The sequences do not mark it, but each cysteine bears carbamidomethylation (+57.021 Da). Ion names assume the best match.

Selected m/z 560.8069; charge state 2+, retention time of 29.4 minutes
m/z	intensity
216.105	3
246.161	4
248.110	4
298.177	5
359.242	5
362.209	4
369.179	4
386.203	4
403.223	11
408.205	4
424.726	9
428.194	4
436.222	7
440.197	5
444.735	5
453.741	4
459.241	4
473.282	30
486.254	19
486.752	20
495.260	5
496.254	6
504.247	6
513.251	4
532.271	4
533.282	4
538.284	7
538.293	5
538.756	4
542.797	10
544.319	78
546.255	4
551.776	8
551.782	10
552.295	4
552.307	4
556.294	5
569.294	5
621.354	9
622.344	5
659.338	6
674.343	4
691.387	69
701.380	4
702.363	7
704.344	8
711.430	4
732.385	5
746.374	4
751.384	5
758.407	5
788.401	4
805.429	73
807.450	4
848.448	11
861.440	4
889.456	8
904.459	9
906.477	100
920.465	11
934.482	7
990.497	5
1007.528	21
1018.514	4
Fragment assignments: {"359.24": "y_3", "473.28": "y_4", "544.32": "y_5", "691.39": "y_6", "805.43": "y_7", "906.48": "y_8", "453.74": "y_8++", "1007.53": "y_9", "788.40": "y_7-NH3", "889.46": "y_8-NH3", "444.74": "y_8-H2O++", "990.50": "y_9-NH3", "495.26": "y_9-H2O++", "298.18": "b_3-H2O", "552.30": "parent-NH3++"}
Rank 1: LTTNFANLAR [firm, 99%]
Calculated mass: 1119.6037 Da | Precursor mass error: -3.9 ppm | Intensity explained: 58% | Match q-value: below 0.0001

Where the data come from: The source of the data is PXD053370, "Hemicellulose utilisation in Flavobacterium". Sample from Flavobacterium sp. F52. Experimental condition: material: whole cells; medium: minimal A medium with glucose. The proteins had been digested by trypsin. Note that the instrument was Orbitrap Fusion.